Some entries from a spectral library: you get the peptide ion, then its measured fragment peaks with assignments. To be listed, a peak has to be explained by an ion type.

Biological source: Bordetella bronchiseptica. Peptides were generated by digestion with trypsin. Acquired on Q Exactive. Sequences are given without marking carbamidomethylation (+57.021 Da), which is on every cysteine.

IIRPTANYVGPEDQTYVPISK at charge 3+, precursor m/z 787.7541
444.282 100 = y4 | 136.076 77 = immonium Y
234.145 41 = y2 | 766.457 40 = b7
929.521 35 = b8 | 1028.588 28 = b9
129.102 23 = y1-18 | 1000.594 23 = a9
901.525 22 = a8 | 1085.612 20 = b10
155.081 17 = internal GP | 183.149 14 = internal PI-28
147.113 12 = y1 | 127.087 12 = internal GP-28
1333.661 12 = y12 | 399.150 11 = internal GPED
342.129 11 = internal PED | 543.351 11 = y5
199.108 10 = internal PT | 807.466 10 = y7
227.102 10 = internal PE | 383.275 9 = b3
284.123 8 = internal GPE | 706.413 8 = y6
211.144 7 = internal PI | 1050.542 7 = y9
216.134 7 = y2-18 | 101.071 7 = immonium Q
298.175 7 = internal PIS | 130.086 6 = y1-17
347.230 5 = y3 | 470.186 5 = internal PEDQ
426.273 5 = y4-18 | 1276.631 5 = y11
935.514 4 = y8 | 638.825 4 = y11^2
171.113 4 = internal PT-28 | 186.087 4 = internal AN
102.055 4 = immonium E | 652.415 4 = b6
738.459 4 = a7 | 465.262 4 = b8^2
1057.612 4 = a10 | 327.129 3 = internal DQT-18
199.180 3 = a2 | 244.092 3 = internal DQ
384.186 3 = internal PTAN | 227.175 3 = b2
1179.585 3 = y10 | 360.190 3 = internal YVP
734.300 3 = internal PEDQTY | 237.123 2 = internal TY-28
265.117 2 = internal TY | 345.142 2 = internal DQT
197.128 2 = internal VP
Reliability: high

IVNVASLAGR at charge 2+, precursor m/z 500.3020
185.165 100 = a2 | 175.119 77 = y1
574.332 64 = y6 | 787.444 53 = y8
213.160 32 = b2 | 503.293 29 = y5
158.093 28 = y1-17 | 327.202 22 = b3
673.404 14 = y7 | 385.218 12 = y8-18^2
112.087 12 = immonium R-17 | 303.177 12 = y3
886.510 10 = y9 | 215.116 8 = y2-17
Reliability: high

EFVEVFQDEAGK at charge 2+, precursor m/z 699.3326
120.081 100 = immonium F | 249.123 70 = a2
277.116 40 = b2 | 102.055 37 = a1
129.102 35 = y1-18 | 229.119 32 = internal VE
794.368 30 = y7 | 1022.485 26 = y9
147.113 24 = y1 | 358.176 23 = b3-18
130.086 21 = y1-17 | 275.170 19 = y3
893.425 18 = y8 | 204.135 17 = y2
201.123 17 = internal VE-28 | 519.241 16 = y5
101.071 15 = immonium Q | 276.134 13 = internal FQ
404.214 12 = y4 | 487.221 10 = b4-18
186.124 9 = y2-18 | 376.186 9 = b3
1121.545 9 = y10 | 630.272 8 = y6-17
647.296 8 = y6 | 259.107 8 = b2-18
219.150 7 = internal FV-28 | 187.107 7 = y2-17
247.142 7 = internal FV | 586.290 6 = b5-18
Reliability: high